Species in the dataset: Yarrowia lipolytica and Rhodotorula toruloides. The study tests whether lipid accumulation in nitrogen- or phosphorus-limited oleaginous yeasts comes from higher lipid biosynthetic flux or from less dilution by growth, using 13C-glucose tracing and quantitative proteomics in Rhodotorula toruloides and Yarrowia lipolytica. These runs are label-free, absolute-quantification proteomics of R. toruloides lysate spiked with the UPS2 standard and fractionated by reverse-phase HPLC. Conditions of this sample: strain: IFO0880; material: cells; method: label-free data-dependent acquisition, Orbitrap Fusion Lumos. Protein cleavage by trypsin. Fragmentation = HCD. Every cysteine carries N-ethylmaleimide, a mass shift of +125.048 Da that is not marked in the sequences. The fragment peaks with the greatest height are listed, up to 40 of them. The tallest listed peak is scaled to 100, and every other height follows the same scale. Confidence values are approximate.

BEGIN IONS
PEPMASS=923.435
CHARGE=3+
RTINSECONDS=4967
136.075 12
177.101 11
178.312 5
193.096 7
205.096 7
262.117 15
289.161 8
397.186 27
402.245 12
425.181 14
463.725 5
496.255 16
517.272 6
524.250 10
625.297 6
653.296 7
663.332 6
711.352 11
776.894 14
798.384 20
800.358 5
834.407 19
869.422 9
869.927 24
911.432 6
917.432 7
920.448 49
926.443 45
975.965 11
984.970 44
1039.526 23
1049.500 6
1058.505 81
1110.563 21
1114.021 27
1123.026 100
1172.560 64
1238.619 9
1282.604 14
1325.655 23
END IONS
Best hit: GFGYVEFETADNLSQALGASGHDLGGR [0.99]
Modified residues: none
Chemical formula: C120H178N34O42
Monoisotopic mass: 2767.2838 Da
Share of listed intensity explained: 98%
Bond coverage: 21 of 26
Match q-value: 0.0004
From protein: BY PROTMAP: gi|472581792|gb|EMS19507.1| translation initiation factor eIF-4B [Rhodosporidium toruloides NP11] gi|647402528|emb|CDR48761.1| RHTO0S20e00826g1_1 [Rhodosporidium toruloides] (FGENESH: predicted gene_15.31, A0A0K3CMK3)
Organism: Rhodotorula toruloides
Precursor neutral mass: 2767.283 Da
Matched peaks: {"Y immonium": 136.075, "a(2)": 177.101, "b(2)": 205.096, "b(3)": 262.117, "y(3)": 289.161, "a(4)": 397.186, "y(4)": 402.245, "b(4)": 425.181, "y(10)²⁺": 463.725, "a(5)": 496.255, "y(5)": 517.272, "b(5)": 524.250, "a(6)": 625.297, "b(6)": 653.296, "y(14)²⁺": 663.332, "y(7)": 711.352, "y(16)²⁺": 776.894, "y(8)": 798.384, "b(7)": 800.358, "y(17)²⁺": 834.407, "y(9)": 869.422, "y(18)²⁺": 869.927, "precursor-H2O³⁺": 917.432, "y(19)²⁺": 920.448, "y(10)": 926.443, "y(20)-H2O²⁺": 975.965, "y(20)²⁺": 984.970, "y(11)": 1039.526, "y(21)-H2O²⁺": 1049.500, "y(21)²⁺": 1058.505, "y(12)": 1110.563, "y(22)-H2O²⁺": 1114.021, "y(22)²⁺": 1123.026, "y(23)²⁺": 1172.560, "y(13)": 1238.619, "y(25)²⁺": 1282.604, "y(14)": 1325.655}